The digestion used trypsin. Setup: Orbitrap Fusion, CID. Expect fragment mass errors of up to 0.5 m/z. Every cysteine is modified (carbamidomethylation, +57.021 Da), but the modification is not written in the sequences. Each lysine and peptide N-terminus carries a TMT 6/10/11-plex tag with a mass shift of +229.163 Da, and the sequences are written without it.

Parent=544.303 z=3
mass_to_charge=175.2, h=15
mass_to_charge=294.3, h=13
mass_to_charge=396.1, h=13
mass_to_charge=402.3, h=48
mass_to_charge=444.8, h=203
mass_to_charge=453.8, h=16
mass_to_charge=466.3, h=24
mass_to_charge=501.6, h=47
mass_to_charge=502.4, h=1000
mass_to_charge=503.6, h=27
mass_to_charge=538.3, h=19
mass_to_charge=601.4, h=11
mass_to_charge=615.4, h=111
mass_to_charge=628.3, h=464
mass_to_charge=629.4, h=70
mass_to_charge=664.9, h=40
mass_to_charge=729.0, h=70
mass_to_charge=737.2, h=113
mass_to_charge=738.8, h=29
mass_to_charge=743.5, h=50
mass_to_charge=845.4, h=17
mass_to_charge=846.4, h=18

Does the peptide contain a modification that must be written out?
No modification to report.

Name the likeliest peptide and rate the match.
KWDDPEVQR
Match confidence: 0.99

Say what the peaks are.
175.2 is y1 +R | 402.3 is y3 +VQ | 628.3 is y5 +PE | 743.5 is y6 +D | 444.8 is b3 2+ +KWD | 502.4 is b4 2+ +D | 615.4 is b6 2+ +PE | 664.9 is b7 2+ +V | 729.0 is b8 2+ +Q | 629.4 is y5 isotope

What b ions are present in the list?
b3, b4, b6, b7 and b8.

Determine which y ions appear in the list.
y1, y3, y5 and y6.

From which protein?
Luminal-binding protein 4 (PAPYR_3039, A0ABQ8UTB7), residues 208 to 216.

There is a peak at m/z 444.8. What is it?
mz=444.8; ion=b3 2+; description=the first 3 residues (KWD), charge 2+